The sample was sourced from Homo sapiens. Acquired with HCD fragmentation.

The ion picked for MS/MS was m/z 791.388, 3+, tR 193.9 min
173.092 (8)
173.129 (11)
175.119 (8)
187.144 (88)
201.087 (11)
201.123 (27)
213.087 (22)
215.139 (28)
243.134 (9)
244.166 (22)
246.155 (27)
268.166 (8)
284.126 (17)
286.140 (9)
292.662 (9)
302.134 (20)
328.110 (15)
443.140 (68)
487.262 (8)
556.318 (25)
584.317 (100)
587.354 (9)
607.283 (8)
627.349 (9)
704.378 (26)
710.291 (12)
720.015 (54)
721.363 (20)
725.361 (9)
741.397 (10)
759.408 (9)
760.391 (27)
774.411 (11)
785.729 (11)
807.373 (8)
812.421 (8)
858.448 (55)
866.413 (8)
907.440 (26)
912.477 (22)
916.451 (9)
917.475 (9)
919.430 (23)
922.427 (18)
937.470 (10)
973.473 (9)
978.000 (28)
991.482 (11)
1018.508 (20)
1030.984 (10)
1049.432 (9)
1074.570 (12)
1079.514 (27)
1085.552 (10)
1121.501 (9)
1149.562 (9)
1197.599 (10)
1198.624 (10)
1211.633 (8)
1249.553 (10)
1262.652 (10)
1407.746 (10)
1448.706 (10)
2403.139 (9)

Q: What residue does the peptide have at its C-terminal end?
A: Arginine, i.e. R.

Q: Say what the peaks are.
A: 175.119 = y1 | 187.144 = a2 | 213.087 = internal-PD | 215.139 = b2 | 243.134 = internal-IE | 246.155 = y2 | 268.166 = internal-PVA | 292.662 = y6^2 | 443.140 = internal-PDDD | 487.262 = y5 | 584.317 = y6 | 720.015 = y20^3 | 721.363 = y7 | 760.391 = y14^2 | 774.411 = y8-18 | 858.448 = y16^2 | 907.440 = y9 | 973.473 = y18^2 | 1030.984 = y19^2 | 1079.514 = y20^2 | 1149.562 = y11 | 1262.652 = y12

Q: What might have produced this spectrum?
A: TLPDDDPVAWIELDAHPPGSAR, high